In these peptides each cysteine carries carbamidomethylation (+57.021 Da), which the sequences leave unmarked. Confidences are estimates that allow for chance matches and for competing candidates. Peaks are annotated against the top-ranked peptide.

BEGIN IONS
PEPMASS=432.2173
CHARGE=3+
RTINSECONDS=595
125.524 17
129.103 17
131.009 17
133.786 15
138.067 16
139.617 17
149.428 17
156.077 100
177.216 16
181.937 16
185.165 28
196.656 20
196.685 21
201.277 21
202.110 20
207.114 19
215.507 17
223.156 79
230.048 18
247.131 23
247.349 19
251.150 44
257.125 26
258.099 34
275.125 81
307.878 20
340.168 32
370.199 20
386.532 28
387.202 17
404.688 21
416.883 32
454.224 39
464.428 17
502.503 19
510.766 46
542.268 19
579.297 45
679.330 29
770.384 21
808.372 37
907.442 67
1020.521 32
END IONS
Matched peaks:
b2^2	138.067
y1	156.077
int. HL-28	223.156
a2	247.131
int. HL	251.150
y2	257.125
b2	275.125
y5^2	340.168
b3-18	370.199
y9^3	386.532
int. RET	387.202
y6^2	404.688
y7^2	454.224
y8^2	510.766
y4	542.268
y9^2	579.297
y5	679.330
y6	808.372
y7	907.442
y8	1020.521
Interpretation: HHLVEHRETH
Probability correct: 99%
Formula: C55H83N21O16 | Bonds covered: 8 of 9 | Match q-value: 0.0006 | Organism: Trichoplusia ni

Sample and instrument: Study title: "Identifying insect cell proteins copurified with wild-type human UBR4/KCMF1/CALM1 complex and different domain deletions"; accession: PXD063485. The sample originates from Trichoplusia ni. Sample conditions: strain: High Five cells; material: purified recombinant human UBR4/KCMF1/CALM1 complex with copurified insect proteins; extract: HisTrap affinity and size-exclusion purification. Proteins were subjected to digestion with Asp-N. Acquisition: HCD on Orbitrap Exploris 480.